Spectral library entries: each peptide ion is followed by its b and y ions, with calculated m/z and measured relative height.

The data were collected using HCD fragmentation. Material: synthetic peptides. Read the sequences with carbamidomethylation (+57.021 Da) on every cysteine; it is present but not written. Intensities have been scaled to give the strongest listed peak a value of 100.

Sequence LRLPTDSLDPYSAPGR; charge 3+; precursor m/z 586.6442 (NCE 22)
374.193 = 100 y7^2
1011.547 = 53 b9
747.378 = 52 y7
506.277 = 42 b9^2
487.262 = 24 y5
431.706 = 20 y8^2
896.520 = 15 b8
783.436 = 13 b7
862.405 = 13 y8
650.326 = 11 y6
329.193 = 9 y3
554.803 = 9 b10^2
400.230 = 8 y4
448.764 = 8 b8^2
392.222 = 5 b7^2
636.335 = 5 b11^2
696.404 = 5 b6
679.851 = 4 b12^2
270.192 = 3 b2
383.277 = 3 b3
715.370 = 2 b13^2
325.666 = 1 y6^2

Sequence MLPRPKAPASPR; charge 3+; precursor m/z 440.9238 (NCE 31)
538.820 = 100 y10^2
595.362 = 12 y11^2
527.294 = 11 y5
264.150 = 10 y5^2
823.478 = 8 y8
430.241 = 6 y4
245.132 = 4 b2
359.204 = 3 y3
794.471 = 3 b7
175.119 = 2 y1
272.172 = 2 y2
598.331 = 2 y6
723.433 = 2 b6
397.739 = 1 b7^2
490.293 = 1 y9^2

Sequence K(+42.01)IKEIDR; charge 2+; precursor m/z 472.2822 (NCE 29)
660.367 = 100 y5
175.119 = 37 y1
532.273 = 27 y4
773.452 = 23 y6
284.197 = 17 b2
403.230 = 12 y3
769.445 = 12 b6
330.687 = 9 y5^2
541.334 = 7 b4
290.146 = 5 y2
387.229 = 5 y6^2
654.419 = 3 b5
412.292 = 2 b3

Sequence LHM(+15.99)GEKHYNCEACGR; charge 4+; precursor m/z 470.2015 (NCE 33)
392.171 = 100 y3
463.208 = 98 y4
251.150 = 37 b2
232.140 = 25 y2
592.251 = 16 y5
563.759 = 11 b9^2
175.119 = 9 y1
506.737 = 8 b8^2
643.774 = 8 b10^2
196.589 = 5 y3^2
398.186 = 5 b3
708.295 = 5 b11^2
752.281 = 5 y6
376.175 = 4 b9^3
584.250 = 4 b5
425.205 = 3 b7^2
429.518 = 3 b10^3
472.533 = 3 b11^3
583.727 = 3 y9^2
588.905 = 3 y14^3
232.108 = 2 y4^2
376.644 = 2 y6^2
740.806 = 2 y12^2
866.324 = 2 y7
455.207 = 1 b4
496.212 = 1 b12^3
543.219 = 1 y13^3
743.814 = 1 b12^2
1029.388 = 1 y8

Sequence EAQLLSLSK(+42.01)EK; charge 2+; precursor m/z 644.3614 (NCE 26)
733.409 = 100 y6
846.493 = 57 y7
329.146 = 34 b3
533.293 = 28 y4
959.577 = 27 y8
646.377 = 22 y5
442.230 = 20 b4
555.314 = 12 b5
446.261 = 9 y3
544.322 = 9 y9^2
201.087 = 4 b2
276.155 = 4 y2
1087.636 = 4 y9
147.113 = 3 y1
642.346 = 3 b6
423.750 = 2 y7^2

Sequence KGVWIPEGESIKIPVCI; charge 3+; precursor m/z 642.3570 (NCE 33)
584.355 = 100 b5
292.133 = 78 y2
719.409 = 44 b13^2
132.102 = 42 y1
488.254 = 23 y4
1196.631 = 21 b11
471.271 = 16 b4
817.469 = 15 b15^2
285.192 = 13 b3
810.451 = 11 b7
1083.547 = 9 b10
867.472 = 8 b8
996.515 = 8 b9
729.433 = 7 y6
767.935 = 7 b14^2
601.338 = 4 y5
662.867 = 4 b12^2
929.549 = 4 y8
1324.726 = 4 b12
897.485 = 3 b16^2
542.277 = 2 b10^2
671.358 = 2 y12^2
681.408 = 2 b6
842.517 = 2 y7
1437.810 = 2 b13
186.124 = 1 b2
391.201 = 1 y3

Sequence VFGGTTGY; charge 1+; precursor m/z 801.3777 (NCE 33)
340.150 = 100 y3
247.144 = 91 b2
239.103 = 66 y2
182.081 = 64 y1
361.187 = 43 b4
304.166 = 31 b3
702.309 = 26 y7
555.241 = 25 y6
462.235 = 24 b5
441.198 = 19 y4
620.304 = 14 b7
563.282 = 12 b6

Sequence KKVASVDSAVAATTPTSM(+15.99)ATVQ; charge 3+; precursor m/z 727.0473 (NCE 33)
147.076 = 100 y1
246.145 = 27 y2
129.102 = 19 b2^2
886.499 = 14 b9
528.806 = 12 b11^2
493.287 = 11 b10^2
443.753 = 9 b9^2
564.325 = 8 b12^2
985.568 = 8 b10
850.398 = 6 y8
1056.605 = 5 b11
1127.642 = 5 b12
728.430 = 4 b7
257.197 = 3 b2
356.266 = 3 b3
427.303 = 3 b4
514.335 = 3 b5
613.403 = 3 b6
614.848 = 3 b13^2
665.372 = 3 b14^2
1329.737 = 3 b14
408.235 = 2 b8^2
815.462 = 2 b8
967.499 = 2 b20^2
1228.690 = 2 b13
347.193 = 1 y3
652.297 = 1 y6
764.422 = 1 b16^2
881.456 = 1 b18^2

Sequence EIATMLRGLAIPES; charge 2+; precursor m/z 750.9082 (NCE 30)
332.145 = 100 y3
1169.671 = 84 b11
1056.587 = 22 b10
243.134 = 6 b2
985.550 = 5 b9
1258.682 = 5 y12
445.229 = 4 y4
235.092 = 3 y2
659.343 = 3 b6
815.444 = 3 b7
1187.645 = 3 y11
314.171 = 2 b3
528.797 = 2 b10^2
842.473 = 2 y8
955.557 = 2 y9
1086.598 = 2 y10

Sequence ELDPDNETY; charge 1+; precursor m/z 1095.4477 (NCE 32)
738.294 = 100 y6
283.129 = 40 y2
813.326 = 30 b7
684.284 = 24 b6
358.161 = 19 b3
182.081 = 17 y1
570.241 = 15 b5
853.321 = 8 y7
243.134 = 5 b2
914.374 = 5 b8
641.241 = 4 y5

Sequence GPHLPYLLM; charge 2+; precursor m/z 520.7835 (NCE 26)
778.425 = 100 b7
891.509 = 41 b8
263.142 = 38 y2
150.058 = 34 y1
389.716 = 18 b7^2
446.258 = 16 b8^2
665.341 = 10 b6
405.224 = 9 b4
376.226 = 7 y3
636.343 = 3 y5
292.140 = 1 b3
333.174 = 1 b6^2

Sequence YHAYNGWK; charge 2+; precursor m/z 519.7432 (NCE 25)
738.357 = 100 y6
438.212 = 88 y7^2
301.130 = 68 b2
667.320 = 14 y5
147.113 = 11 y1
372.167 = 11 b3
706.294 = 6 b6
892.374 = 6 b7
875.416 = 5 y7
333.192 = 4 y2
504.257 = 4 y4
390.214 = 2 y3
535.230 = 1 b4
649.273 = 1 b5